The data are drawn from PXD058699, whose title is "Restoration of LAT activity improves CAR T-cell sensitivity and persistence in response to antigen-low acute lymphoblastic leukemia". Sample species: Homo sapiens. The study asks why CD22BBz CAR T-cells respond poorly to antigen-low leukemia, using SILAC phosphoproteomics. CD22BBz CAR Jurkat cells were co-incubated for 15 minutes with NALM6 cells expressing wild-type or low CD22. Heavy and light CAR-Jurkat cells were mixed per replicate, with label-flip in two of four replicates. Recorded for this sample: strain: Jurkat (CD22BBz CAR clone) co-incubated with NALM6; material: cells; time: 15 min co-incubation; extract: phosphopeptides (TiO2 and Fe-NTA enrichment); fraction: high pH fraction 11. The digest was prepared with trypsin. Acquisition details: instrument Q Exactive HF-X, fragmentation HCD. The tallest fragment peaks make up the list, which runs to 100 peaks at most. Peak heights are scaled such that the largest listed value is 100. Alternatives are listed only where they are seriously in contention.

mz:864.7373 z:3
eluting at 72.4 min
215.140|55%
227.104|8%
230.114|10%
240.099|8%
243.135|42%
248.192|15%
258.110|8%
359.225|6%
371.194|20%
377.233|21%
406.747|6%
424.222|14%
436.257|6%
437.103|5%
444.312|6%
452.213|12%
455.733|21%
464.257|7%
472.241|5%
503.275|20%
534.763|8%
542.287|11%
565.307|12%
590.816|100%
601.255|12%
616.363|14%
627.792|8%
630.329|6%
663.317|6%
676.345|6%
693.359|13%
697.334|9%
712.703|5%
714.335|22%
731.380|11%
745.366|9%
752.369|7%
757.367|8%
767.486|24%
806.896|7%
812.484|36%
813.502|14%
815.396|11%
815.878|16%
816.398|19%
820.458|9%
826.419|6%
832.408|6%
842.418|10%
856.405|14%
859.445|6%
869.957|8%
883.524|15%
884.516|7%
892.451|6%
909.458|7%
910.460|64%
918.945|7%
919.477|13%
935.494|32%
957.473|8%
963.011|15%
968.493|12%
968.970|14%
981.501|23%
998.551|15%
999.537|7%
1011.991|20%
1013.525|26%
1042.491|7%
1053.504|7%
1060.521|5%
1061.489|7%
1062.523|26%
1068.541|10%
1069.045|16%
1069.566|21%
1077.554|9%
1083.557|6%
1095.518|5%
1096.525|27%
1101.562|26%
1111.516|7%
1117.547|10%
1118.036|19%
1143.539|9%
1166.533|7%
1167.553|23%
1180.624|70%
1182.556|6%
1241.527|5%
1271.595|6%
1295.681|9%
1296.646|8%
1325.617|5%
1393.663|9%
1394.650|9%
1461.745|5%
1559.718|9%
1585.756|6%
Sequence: LEQTSVR[+6.0201]DPS[+79.9663]PEADAPVLGS[+79.9663]PEK[+4.0251]
Assignment confidence: 0.99
Formula: C97[13C]6H166[2H]4N28O45P2
Monoisotopic mass: 2591.1802 Da
Precursor mass error: +3.8 ppm
Backbone bonds with an ion: 13 of 22
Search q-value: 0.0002
Neutral mass: 2591.190 Da
Stretches of unproven order: L1-E2, S5-R7, P9-S10, P11-E12, P16-V17, G19-S20, P21-K23
Explained peaks:
215.14  a2
227.10  internal PE
230.11  internal QT
240.10  internal EQ-H2O
243.14  b2
258.11  internal EQ
359.23  y3-H2O
371.19  b3
377.23  y3
406.75  y8-H3PO4^2
455.73  y8^2
464.26  internal SVR[+6.0201]D
472.24  b4
503.28  y5-H3PO4
601.26  y5
616.36  y6-H3PO4
697.33  y13^2
714.34  y6
757.37  b14-H3PO4^2
812.48  y8-H3PO4
820.46  b7
883.52  y9-H3PO4
892.45  y8-H2O
910.46  y8
918.95  y17-H3PO4^2
935.49  b8
968.49  y18-H3PO4^2
981.50  y9
998.55  y10-H3PO4
1011.99  y19-H3PO4^2
1062.52  y20-H3PO4^2
1096.53  y10
1101.56  b10-H3PO4
1111.52  y20^2
1166.53  y21-H2O^2
1167.55  y11
1295.68  y13-H3PO4
1393.66  y13
1559.72  y15-H3PO4